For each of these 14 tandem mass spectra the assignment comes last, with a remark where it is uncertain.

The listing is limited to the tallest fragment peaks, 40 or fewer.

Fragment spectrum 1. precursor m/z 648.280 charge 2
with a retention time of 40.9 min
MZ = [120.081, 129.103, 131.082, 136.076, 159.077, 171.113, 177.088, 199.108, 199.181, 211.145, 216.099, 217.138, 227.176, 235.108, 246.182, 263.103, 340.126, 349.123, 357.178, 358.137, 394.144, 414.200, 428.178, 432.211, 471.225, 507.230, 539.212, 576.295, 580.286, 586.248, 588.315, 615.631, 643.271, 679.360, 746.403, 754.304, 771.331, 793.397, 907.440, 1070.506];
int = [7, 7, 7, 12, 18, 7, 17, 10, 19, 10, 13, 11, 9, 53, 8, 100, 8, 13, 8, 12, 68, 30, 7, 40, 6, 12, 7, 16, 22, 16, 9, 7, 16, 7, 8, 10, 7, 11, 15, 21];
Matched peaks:
- 177.088: y2
- 432.211: y5
- 263.103: b2
- 394.144: b3
- 507.230: b4
- 159.077: y2-H2O
- 216.099: y3-H2O
- 414.200: y5-H2O
- 586.248: y7-H2O
- 643.271: y8-H2O
- 771.331: y9-H2O
- 235.108: a2
- 171.113: int PT-CO
- 199.108: int PT
- 357.178: int PTGT
- 358.137: int QGGD
- 120.081: immonium F
Plausible peptides:
1. DFMIQGGDPTGTG [90%]
Elemental formula: C54H82N14O21S

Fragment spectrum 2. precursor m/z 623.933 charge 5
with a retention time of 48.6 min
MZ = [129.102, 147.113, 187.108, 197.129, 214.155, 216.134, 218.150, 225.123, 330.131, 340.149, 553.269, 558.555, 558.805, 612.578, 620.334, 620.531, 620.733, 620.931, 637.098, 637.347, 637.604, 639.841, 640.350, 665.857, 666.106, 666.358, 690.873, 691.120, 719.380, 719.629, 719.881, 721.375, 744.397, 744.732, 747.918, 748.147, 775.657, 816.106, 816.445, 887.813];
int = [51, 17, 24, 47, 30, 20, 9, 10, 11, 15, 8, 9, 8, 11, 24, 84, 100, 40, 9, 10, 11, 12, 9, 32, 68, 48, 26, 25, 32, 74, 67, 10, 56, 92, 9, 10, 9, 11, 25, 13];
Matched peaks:
- 147.113: y1
- 218.150: y2
- 639.841: y11^2
- 744.397: y20^3
- 816.106: y22^3
- 129.102: y1-H2O
- 225.123: b2-NH3
- 340.149: b3-NH3
- 214.155: a2
- 620.334: p-H2O^5
- 620.531: p-NH3^5
- 330.131: int DVD
- 620.733: p-NH3^5 M+1
- 620.931: p-NH3^5 M+2
- 744.732: y20^3 M+1
- 816.445: y22^3 M+1
Plausible peptides:
1. QIDVDVSKPDLTAALRDVRQQYESVAAK [60%]

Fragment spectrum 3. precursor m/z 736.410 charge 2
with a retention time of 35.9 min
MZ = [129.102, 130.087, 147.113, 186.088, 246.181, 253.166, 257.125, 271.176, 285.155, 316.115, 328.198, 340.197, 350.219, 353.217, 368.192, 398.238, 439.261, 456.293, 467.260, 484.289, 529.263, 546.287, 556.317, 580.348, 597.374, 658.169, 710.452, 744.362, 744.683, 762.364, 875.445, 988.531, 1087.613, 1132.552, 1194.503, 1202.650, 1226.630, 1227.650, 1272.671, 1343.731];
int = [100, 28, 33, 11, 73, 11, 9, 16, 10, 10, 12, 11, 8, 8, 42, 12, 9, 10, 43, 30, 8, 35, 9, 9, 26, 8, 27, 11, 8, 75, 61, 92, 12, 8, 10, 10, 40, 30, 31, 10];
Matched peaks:
- 147.113: y1
- 246.181: y2
- 546.287: y5
- 762.364: y7
- 875.445: y8
- 988.531: y9
- 1087.613: y10
- 1272.671: y12
- 1343.731: y13
- 271.176: b3
- 484.289: b5
- 597.374: b6
- 710.452: b7
- 556.317: b11^2
- 1226.630: b12
- 129.102: y1-H2O
- 130.087: y1-NH3
- 529.263: y5-NH3
- 744.362: y7-H2O
- 253.166: b3-H2O
- 368.192: b4-NH3
- 467.260: b5-NH3
- 580.348: b6-NH3
- 456.293: a5
- 186.088: int AN
- 257.125: int AAN
- 285.155: int ANV
- 398.238: int ANVL
Plausible peptides:
1. KAANVLLSEQGDVK [99%]
Elemental formula: C63H110N18O22

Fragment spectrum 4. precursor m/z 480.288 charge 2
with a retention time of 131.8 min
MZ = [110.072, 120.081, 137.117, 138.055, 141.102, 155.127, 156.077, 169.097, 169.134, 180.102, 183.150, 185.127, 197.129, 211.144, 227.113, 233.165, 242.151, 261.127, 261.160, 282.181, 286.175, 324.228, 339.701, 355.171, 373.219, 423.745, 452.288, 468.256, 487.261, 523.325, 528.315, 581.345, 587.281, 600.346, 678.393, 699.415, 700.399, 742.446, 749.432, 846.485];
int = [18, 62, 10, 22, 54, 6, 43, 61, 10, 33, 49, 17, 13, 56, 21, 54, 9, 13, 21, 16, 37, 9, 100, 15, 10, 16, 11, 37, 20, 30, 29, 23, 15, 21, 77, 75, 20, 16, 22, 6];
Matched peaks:
- 156.077: y1
- 227.113: y2
- 355.171: y3
- 468.256: y4
- 581.345: y5
- 678.393: y6
- 339.701: y6^2
- 749.432: y7
- 846.485: y8
- 423.745: y8^2
- 211.144: b2
- 282.181: b3
- 183.150: a2
- 141.102: int PA-CO
- 169.097: int PA
- 242.151: int LQ
- 324.228: int PLL
- 452.288: int PLLQ
- 523.325: int PLLQA
- 110.072: immonium H
Plausible peptides:
1. IPAPLLQAH [99%]
Elemental formula: C45H74N12O11

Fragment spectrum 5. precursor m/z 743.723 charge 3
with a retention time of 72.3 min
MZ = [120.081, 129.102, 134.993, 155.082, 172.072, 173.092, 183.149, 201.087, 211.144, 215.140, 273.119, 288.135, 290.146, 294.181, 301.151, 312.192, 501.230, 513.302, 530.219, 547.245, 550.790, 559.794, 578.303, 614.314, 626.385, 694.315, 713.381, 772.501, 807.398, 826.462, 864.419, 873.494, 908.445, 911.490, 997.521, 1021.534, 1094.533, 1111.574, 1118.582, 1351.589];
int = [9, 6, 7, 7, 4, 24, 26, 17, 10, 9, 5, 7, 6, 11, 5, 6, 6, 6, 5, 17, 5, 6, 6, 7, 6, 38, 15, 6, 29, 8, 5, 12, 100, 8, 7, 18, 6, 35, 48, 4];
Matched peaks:
- 290.146: y2
- 547.245: y4
- 694.315: y5
- 807.398: y6
- 908.445: y7
- 1021.534: y8
- 1118.582: y9
- 559.794: y9^2
- 201.087: b2
- 501.230: b5
- 614.314: b6
- 713.381: b7
- 826.462: b8
- 997.521: b10
- 1111.574: b11
- 273.119: y2-NH3
- 530.219: y4-NH3
- 550.790: y9-H2O^2
- 173.092: a2
- 172.072: int NG
- 183.149: int PI-CO
- 211.144: int PI
- 215.140: int IT
- 294.181: int PIT-H2O
- 301.151: int N(+0.98)GK
- 312.192: int PIT
- 120.081: immonium F
Plausible peptides:
1. AEN(+0.98)GKLVINGNPITIFQERD [99%]
Elemental formula: C97H157N27O33

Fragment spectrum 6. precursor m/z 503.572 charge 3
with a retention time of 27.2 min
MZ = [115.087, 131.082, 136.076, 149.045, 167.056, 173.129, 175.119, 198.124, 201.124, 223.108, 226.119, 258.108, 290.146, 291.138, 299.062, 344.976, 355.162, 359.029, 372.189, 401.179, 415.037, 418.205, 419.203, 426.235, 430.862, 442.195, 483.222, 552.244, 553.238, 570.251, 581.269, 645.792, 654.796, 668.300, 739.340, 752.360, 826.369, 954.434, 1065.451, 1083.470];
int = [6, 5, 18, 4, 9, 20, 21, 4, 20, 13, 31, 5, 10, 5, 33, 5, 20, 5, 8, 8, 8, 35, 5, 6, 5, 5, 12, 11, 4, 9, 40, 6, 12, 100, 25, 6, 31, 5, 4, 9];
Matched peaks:
- 175.119: y1
- 290.146: y2
- 418.205: y3
- 581.269: y4
- 291.138: y4^2
- 668.300: y5
- 739.340: y6
- 826.369: y7
- 954.434: y8
- 1083.470: y9
- 654.796: y11^2
- 201.124: b2
- 426.235: b4
- 401.179: y3-NH3
- 645.792: y11-H2O^2
- 752.360: b7-H2O
- 173.129: a2
- 198.124: int PQ-CO
- 226.119: int PQ
- 258.108: int QE
- 355.162: int PQE
- 442.195: int SPQE
- 483.222: int PQEQ
- 570.251: int PQEQS
- 136.076: immonium Y
Plausible peptides:
1. LSPQEQSASYQDR [99%]
Elemental formula: C62H97N19O25

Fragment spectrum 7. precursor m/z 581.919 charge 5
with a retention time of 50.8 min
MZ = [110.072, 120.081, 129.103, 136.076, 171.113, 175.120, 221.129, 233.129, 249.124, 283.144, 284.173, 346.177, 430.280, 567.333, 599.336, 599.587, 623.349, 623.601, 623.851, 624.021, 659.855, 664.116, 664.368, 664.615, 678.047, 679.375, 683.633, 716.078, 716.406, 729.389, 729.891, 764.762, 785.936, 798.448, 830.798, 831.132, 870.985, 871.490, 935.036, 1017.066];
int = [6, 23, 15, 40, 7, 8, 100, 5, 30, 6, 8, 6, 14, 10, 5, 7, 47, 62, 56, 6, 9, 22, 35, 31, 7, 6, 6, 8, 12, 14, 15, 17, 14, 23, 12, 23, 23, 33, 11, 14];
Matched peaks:
- 175.120: y1
- 430.280: y4
- 567.333: y5
- 284.173: y5^2
- 729.389: y12^2
- 785.936: y13^2
- 870.985: y15^2
- 831.132: y21^3
- 659.855: b12-NH3^2
- 110.072: immonium H
- 120.081: immonium F
- 136.076: immonium Y
- 729.891: y12^2 M+1
- 871.490: y15^2 M+1
Plausible peptides:
1. FIGPKAEEHRGLLTIRYPMEHGVVR [90%]
Elemental formula: C131H209N39O34S

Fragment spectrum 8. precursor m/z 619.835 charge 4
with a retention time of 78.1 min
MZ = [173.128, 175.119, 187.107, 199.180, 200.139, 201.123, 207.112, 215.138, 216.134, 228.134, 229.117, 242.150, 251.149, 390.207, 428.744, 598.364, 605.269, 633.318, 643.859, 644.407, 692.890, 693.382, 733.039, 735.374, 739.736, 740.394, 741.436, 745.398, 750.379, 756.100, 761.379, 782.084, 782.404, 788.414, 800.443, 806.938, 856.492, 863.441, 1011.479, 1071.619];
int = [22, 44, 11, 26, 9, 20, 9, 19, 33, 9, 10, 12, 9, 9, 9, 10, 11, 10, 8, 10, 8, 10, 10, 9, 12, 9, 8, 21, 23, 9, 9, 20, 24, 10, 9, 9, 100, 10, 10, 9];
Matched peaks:
- 175.119: y1
- 644.407: y6
- 856.492: y8
- 428.744: y8^2
- 1071.619: y10
- 692.890: y13^2
- 806.938: y15^2
- 745.398: y20^3
- 242.150: b2
- 735.374: b6
- 863.441: b7
- 741.436: y7-H2O
Plausible peptides:
1. IQEQHVQIDVDVSKPDLTAALR via the M+1 peak [90%]
Elemental formula: C107H179N31O36

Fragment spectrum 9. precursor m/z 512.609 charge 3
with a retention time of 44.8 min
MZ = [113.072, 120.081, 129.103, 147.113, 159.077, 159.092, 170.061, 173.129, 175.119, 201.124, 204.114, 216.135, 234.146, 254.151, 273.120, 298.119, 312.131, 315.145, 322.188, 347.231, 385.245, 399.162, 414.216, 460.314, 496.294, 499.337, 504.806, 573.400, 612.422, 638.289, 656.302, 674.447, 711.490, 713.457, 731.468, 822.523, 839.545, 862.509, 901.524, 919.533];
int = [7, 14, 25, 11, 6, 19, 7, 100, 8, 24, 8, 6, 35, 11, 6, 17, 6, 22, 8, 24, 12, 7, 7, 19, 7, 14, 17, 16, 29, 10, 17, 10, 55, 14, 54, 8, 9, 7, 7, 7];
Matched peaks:
- 147.113: y1
- 234.146: y2
- 347.231: y3
- 460.314: y4
- 573.400: y5
- 674.447: y6
- 731.468: y7
- 862.509: y8
- 919.533: y9
- 201.124: b2
- 129.103: y1-H2O
- 216.135: y2-H2O
- 713.457: y7-H2O
- 901.524: y9-H2O
- 656.302: b9-H2O
- 173.129: a2
- 159.077: int GT
- 273.120: int GGGT
- 385.245: int GTLL
Plausible peptides:
1. SLGGGTGSGMGTLLLSK [50%]
2. SLGGGTGSGMGTLLISK [50%]
Mass alone cannot separate the I and L versions.

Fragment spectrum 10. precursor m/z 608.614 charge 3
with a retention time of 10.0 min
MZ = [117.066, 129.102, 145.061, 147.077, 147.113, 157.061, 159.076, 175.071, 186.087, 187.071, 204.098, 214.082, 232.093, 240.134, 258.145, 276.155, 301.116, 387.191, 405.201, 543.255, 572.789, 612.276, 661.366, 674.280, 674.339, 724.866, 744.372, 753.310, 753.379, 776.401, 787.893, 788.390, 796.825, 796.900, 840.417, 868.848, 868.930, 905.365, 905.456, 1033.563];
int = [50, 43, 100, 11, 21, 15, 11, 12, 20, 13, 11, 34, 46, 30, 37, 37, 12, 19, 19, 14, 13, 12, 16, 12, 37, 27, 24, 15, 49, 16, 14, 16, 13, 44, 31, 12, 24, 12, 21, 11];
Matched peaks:
- 147.113: y1
- 276.155: y2
- 405.201: y3
- 145.061: b2
- 232.093: b3
- 129.102: y1-H2O
- 258.145: y2-H2O
- 387.191: y3-H2O
- 214.082: b3-H2O
- 301.116: b4-H2O
- 117.066: a2
- 204.098: a3
- 147.077: int SS-CO
- 157.061: int SS-H2O
- 159.076: int GT
- 175.071: int SS
- 187.071: int GE
Plausible peptides:
1. SGSSGTGEQKEDQKEEK [90%]
Elemental formula: C71H118N22O34

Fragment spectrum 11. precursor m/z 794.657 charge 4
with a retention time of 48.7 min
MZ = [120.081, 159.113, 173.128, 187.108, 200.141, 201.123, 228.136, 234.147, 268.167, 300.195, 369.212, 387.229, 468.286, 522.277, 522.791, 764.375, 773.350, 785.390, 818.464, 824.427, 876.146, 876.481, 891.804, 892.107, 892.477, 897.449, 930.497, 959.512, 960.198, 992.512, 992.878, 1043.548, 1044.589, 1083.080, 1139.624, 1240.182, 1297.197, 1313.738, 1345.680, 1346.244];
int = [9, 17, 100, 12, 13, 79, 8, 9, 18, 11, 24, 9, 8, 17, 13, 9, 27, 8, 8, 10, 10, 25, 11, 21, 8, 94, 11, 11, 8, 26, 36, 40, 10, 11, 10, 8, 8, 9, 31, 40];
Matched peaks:
- 234.147: y2
- 1043.548: y9
- 522.277: y9^2
- 1345.680: y22^2
- 897.449: y22^3
- 992.512: y25^3
- 201.123: b2
- 300.195: b3
- 387.229: b4
- 785.390: b8
- 824.427: b14^2
- 369.212: b4-H2O
- 468.286: b5-H2O
- 173.128: a2
- 159.113: int VS-CO
- 187.108: int VS
- 120.081: immonium F
Plausible peptides:
1. TVVSVPDSLLWRM(+15.99)FTQQQPQELARDSK [90%]
Elemental formula: C139H223N39O44S

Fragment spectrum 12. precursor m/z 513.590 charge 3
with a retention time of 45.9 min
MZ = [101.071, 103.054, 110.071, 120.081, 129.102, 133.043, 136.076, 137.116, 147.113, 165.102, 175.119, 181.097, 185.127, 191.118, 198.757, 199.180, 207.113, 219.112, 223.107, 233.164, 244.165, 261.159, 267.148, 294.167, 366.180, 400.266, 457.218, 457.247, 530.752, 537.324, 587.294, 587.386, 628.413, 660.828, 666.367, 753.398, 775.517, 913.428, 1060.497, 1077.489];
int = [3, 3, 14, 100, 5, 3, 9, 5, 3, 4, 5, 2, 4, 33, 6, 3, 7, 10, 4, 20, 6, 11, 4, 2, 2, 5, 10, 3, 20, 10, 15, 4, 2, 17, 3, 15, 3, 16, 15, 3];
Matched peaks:
- 147.113: y1
- 244.165: y2
- 400.266: y3
- 537.324: y4
- 666.367: y5
- 753.398: y6
- 913.428: y7
- 457.218: y7^2
- 1060.497: y8
- 530.752: y8^2
- 587.294: y9^2
- 660.828: y10^2
- 219.112: b2
- 366.180: b3
- 129.102: y1-H2O
- 191.118: a2
- 233.164: int FL-CO
- 261.159: int FL
- 294.167: int HR
- 110.071: immonium H
- 120.081: immonium F
- 133.043: immonium C(cam)
Plausible peptides:
1. AFFLFC(+57.02)SEHRPK [99%]
Elemental formula: C72H103N19O17S

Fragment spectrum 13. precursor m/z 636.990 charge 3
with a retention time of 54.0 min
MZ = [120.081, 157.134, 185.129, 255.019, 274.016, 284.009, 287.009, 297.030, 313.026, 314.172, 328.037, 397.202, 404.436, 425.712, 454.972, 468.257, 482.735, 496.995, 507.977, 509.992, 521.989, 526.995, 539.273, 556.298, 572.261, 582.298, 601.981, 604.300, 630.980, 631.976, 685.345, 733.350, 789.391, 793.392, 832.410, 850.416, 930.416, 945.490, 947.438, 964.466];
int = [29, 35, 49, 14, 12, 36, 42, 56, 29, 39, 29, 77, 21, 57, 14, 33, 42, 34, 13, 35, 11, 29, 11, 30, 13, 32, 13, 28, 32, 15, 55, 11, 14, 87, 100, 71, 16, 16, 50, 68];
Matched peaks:
- 468.257: y4
- 582.298: y5
- 793.392: y7
- 397.202: y7^2
- 850.416: y8
- 425.712: y8^2
- 964.466: y9
- 482.735: y9^2
- 539.273: y10^2
- 185.129: b2
- 314.172: b3
- 556.298: b5
- 685.345: b6
- 832.410: b7
- 945.490: b8
- 947.438: y9-NH3
- 604.300: y11-NH3^2
- 789.391: y14-H2O^2
- 157.134: a2
- 630.980: p-H2O^3
- 120.081: immonium F
Plausible peptides:
1. LAELEEFINGPNNAHIQ [90%]
Elemental formula: C84H129N23O28

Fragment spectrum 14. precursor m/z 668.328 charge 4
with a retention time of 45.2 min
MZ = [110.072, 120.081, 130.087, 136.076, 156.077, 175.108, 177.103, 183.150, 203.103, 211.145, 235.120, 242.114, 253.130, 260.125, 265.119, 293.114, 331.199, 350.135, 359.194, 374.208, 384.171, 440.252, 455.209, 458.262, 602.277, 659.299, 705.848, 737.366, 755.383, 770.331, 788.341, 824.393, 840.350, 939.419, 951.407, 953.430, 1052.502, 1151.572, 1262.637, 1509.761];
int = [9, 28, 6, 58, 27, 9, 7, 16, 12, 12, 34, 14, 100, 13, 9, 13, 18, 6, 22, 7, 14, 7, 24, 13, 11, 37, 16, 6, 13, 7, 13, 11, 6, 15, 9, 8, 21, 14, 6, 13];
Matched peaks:
- 156.077: y1
- 253.130: y2
- 384.171: y3
- 455.209: y4
- 602.277: y5
- 659.299: y6
- 788.341: y7
- 951.407: y8
- 203.103: b2
- 260.125: b3
- 359.194: b4
- 458.262: b5
- 705.848: b15^2
- 1509.761: b16
- 755.383: b16^2
- 235.120: y2-H2O
- 770.331: y7-H2O
- 242.114: b3-H2O
- 440.252: b5-H2O
- 175.108: a2
- 331.199: a4
- 183.150: int PI-CO
- 211.145: int PI
- 265.119: int YE-CO
- 293.114: int YE
- 350.135: int YEG
- 374.208: int PIY
- 110.072: immonium H
- 120.081: immonium F
- 136.076: immonium Y
Plausible peptides:
1. TTGVVLDSGDGVTHAVPIYEGFAMPH [99%]
Elemental formula: C119H180N30O38S

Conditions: Source organism: Homo sapiens. Dissociation method: HCD.